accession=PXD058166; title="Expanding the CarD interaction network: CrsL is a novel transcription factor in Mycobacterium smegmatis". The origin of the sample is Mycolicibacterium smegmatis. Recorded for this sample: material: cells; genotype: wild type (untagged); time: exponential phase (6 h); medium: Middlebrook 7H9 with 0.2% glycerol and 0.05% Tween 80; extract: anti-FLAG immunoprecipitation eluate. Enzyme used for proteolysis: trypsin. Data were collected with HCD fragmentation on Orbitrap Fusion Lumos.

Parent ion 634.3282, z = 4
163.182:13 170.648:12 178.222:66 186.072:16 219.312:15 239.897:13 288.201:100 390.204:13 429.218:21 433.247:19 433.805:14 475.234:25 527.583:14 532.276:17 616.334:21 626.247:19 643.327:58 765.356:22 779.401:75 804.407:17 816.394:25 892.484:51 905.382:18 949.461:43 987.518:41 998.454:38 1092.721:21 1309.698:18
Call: STGRTIYILDEPTTGLHFEDIR - very likely, 90%
Elemental formula: C112H176N30O37 | Mass error: +1.0 ppm | Share of listed intensity explained: 47% | Source protein: UvrABC system protein A (uvrA, A0QYW4) | Protein's organism: Mycolicibacterium smegmatis | Precursor neutral mass: 2533.284 Da
Peak identities: 288.201 -> y2, 779.401 -> b7, 643.327 -> y11 2+, 892.484 -> b8, 816.394 -> y6, 765.356 -> y13 2+, 429.218 -> y11 3+, 616.334 -> b6, 390.204 -> b7 2+